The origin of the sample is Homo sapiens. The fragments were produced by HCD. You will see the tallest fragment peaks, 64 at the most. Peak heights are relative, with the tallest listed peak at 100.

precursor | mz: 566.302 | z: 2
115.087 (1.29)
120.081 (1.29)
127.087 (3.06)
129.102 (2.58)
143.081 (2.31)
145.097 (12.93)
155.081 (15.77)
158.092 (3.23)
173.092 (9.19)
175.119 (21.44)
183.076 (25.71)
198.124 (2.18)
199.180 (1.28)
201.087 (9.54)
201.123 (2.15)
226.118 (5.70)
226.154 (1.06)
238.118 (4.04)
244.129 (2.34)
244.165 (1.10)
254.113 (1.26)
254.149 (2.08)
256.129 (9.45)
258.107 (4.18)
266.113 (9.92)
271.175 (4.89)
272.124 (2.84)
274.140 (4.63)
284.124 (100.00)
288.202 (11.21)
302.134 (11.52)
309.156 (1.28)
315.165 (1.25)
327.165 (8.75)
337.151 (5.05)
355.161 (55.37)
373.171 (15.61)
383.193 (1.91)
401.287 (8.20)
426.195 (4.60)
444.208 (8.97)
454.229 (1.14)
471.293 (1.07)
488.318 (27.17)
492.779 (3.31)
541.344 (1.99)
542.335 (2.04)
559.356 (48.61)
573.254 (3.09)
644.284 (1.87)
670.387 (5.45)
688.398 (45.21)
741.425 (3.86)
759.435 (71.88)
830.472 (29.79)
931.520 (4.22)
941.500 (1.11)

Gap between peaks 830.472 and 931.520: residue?
The spacing comes out at 101.048. That corresponds to threonine (T), residue mass 101.048.

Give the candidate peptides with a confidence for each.
(ac)-SATAAEASLLR - 99%

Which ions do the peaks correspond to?
115.087 -> int(AA-CO) | 143.081 -> int(AA) | 158.092 -> y1-NH3 | 173.092 -> a2 | 175.119 -> y1 | 183.076 -> b2-H2O | 201.087 -> b2 | 201.123 -> int(SL) | 226.118 -> int(ATA-H2O) | 244.129 -> int(ATA) | 254.113 -> int(AAE-H2O) | 271.175 -> y2-NH3 | 272.124 -> int(AAE) | 274.140 -> a3 | 284.124 -> b3-H2O | 288.202 -> y2 | 302.134 -> b3 | 315.165 -> int(ATAA) | 355.161 -> b4-H2O | 373.171 -> b4 | 401.287 -> y3 | 426.195 -> b5-H2O | 444.208 -> b5 | 471.293 -> y4-NH3 | 488.318 -> y4 | 492.779 -> y10-H2O 2+ | 541.344 -> y5-H2O | 559.356 -> y5 | 573.254 -> b6 | 644.284 -> b7 | 670.387 -> y6-H2O | 688.398 -> y6 | 741.425 -> y7-H2O | 759.435 -> y7 | 830.472 -> y8 | 931.520 -> y9